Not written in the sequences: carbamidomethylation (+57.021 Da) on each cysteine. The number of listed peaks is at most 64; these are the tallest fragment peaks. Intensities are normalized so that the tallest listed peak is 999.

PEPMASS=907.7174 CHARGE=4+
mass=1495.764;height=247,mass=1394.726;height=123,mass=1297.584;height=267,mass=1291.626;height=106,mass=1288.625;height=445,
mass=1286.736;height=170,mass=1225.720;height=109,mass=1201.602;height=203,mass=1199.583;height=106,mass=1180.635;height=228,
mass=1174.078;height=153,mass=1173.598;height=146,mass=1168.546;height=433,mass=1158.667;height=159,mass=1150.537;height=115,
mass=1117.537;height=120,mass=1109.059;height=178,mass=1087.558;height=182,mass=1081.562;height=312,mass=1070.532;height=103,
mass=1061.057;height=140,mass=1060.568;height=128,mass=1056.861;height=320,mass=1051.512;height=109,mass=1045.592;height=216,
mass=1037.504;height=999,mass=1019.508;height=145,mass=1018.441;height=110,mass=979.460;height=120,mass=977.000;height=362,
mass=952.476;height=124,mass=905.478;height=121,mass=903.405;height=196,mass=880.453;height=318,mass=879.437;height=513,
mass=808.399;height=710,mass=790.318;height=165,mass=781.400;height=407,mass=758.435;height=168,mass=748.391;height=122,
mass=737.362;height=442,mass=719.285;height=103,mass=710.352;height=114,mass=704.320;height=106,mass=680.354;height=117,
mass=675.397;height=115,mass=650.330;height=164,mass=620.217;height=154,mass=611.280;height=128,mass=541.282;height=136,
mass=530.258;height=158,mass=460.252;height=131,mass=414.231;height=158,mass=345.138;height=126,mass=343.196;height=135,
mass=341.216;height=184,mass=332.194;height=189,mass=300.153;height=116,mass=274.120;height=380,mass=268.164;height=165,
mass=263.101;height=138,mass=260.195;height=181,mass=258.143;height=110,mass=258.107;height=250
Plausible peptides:
1. AFLQPPMEGVVLETYGSGNAPDNRPDLLEELKK | weak
Measured neutral mass: 3626.840 Da
Peak identities:
* 977.000 = y18 2+
* 1056.861 = y29 3+
* 1495.764 = b14-NH3
* 332.194 = b3
* 1109.059 = y20 2+
* 1173.598 = y21 2+
* 460.252 = b4
* 1394.726 = b13-NH3
* 905.478 = y25 3+
* 1070.532 = b10

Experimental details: Species: Sparus aurata. Sample details: material: skin mucus; treatment: hypoxia. Digestion of the proteins employed trypsin. Mass spectrometer: Q Exactive.